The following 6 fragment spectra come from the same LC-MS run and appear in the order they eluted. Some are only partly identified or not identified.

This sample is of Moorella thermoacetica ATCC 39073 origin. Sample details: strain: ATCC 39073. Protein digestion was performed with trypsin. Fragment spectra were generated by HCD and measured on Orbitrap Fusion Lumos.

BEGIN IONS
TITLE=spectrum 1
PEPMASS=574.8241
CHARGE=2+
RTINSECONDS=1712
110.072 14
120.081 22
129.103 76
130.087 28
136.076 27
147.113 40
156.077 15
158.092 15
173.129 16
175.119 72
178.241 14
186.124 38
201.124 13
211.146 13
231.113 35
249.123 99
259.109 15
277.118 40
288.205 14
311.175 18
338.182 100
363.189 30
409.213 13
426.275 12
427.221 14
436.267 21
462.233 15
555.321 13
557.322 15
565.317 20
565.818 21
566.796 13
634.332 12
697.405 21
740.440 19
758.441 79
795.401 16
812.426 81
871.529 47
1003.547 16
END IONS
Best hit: EFLGKPLSEK with an M+1 precursor [0.80]
Annotated peaks: 249.12 a2, 758.44 y7, 129.10 y1-H2O, 871.53 y8, 277.12 b2, 147.11 y1, 186.12 int GK, 363.19 y3, 130.09 y1-NH3, 120.08 immonium F, 565.82 precursor-H2O++ iso1, 436.27 y8++, 565.32 precursor-H2O++, 173.13 int LS-CO, 259.11 b2-H2O, 427.22 int PLSE, 201.12 int LS, 211.15 int PL, 426.28 int KPLS

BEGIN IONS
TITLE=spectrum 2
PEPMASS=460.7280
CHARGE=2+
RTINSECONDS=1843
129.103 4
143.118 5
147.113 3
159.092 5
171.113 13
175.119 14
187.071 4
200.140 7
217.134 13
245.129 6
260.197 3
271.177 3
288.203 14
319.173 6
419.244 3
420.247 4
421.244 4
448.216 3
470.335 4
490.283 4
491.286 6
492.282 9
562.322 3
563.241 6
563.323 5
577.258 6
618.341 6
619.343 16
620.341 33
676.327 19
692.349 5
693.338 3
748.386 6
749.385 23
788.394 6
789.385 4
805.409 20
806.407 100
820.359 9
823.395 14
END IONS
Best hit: PFLEDSGR [0.98]
Chemical formula: C40H61N11O14; Intensity explained: 19%
Annotated peaks: 676.33 y6, 823.40 y7, 175.12 y1, 217.13 a2, 245.13 b2, 563.24 y5, 319.17 y3

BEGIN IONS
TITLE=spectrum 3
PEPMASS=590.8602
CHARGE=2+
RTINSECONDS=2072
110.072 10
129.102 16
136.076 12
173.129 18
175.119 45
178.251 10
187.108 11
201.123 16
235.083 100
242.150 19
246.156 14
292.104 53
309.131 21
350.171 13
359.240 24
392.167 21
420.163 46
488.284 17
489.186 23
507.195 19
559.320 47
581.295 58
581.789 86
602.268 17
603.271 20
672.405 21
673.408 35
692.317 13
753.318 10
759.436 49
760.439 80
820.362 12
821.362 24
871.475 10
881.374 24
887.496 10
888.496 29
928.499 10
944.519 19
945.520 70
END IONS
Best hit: KLELLGEHLK with an M+1 precursor [0.55]
Annotated peaks: 129.10 y1-H2O, 110.07 immonium H

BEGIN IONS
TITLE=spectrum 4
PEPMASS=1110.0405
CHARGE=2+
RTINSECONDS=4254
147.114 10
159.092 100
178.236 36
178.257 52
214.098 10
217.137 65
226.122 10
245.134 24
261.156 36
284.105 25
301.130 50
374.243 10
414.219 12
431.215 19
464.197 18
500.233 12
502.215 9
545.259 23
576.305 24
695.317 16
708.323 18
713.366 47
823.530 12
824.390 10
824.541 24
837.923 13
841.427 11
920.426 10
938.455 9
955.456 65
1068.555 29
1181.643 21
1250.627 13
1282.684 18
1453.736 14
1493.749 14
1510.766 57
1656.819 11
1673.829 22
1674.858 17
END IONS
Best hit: MIWNYGGNTLINQHSDINK with an M+1 precursor [0.99]
Chemical formula: C97H148N28O30S; Intensity explained: 74%
Annotated peaks: 159.09 immonium W, 217.14 a2, 955.46 y8, 1510.77 y14, 301.13 int WN, 713.37 y6, 261.16 y2, 1068.56 y9, 245.13 b2, 576.31 y5, 545.26 b4, 1673.83 y15, 1181.64 y10, 431.22 b3, 708.32 b5, 1282.68 y11, 464.20 int WNY, 1453.74 y13, 1493.75 y14-NH3, 414.22 int IWN, 1656.82 y15-NH3, 841.43 y7, 147.11 y1, 374.24 y3, 824.39 y7-NH3, 938.46 y8-NH3

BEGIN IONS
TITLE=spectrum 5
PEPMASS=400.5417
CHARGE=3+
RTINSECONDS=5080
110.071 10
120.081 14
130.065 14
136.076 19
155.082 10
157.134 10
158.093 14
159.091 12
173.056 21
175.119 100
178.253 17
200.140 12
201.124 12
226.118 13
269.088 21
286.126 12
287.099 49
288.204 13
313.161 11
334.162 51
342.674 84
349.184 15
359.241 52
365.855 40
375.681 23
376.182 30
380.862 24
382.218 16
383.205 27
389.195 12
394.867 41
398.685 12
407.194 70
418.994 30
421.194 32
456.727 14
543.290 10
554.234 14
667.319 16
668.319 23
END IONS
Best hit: NLVYALEAIR with a calcium ion in place of two protons (+37.947 Da); the site is not settled [0.40]
Annotated peaks: 175.12 y1, 359.24 y3, 394.87 precursor-NH3+++, 136.08 immonium Y, 158.09 y1-NH3, 288.20 y2, 200.14 a2, 543.29 y9++

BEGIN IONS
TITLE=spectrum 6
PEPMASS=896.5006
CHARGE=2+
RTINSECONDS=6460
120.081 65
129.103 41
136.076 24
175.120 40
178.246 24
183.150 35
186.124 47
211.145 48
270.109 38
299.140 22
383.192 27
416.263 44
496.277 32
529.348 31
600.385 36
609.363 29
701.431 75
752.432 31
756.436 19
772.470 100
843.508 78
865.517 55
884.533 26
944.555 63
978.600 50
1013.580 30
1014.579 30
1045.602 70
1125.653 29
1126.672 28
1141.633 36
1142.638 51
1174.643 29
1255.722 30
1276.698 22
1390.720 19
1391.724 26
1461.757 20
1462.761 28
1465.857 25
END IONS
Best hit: YYPLIQEALQQVLGR with an M+1 precursor [0.75]
Annotated peaks: 1142.64 y10 iso1, 175.12 y1, 1141.63 y10, 1014.58 y9 iso1, 1013.58 y9, 884.53 y8, 136.08 immonium Y, 299.14 a2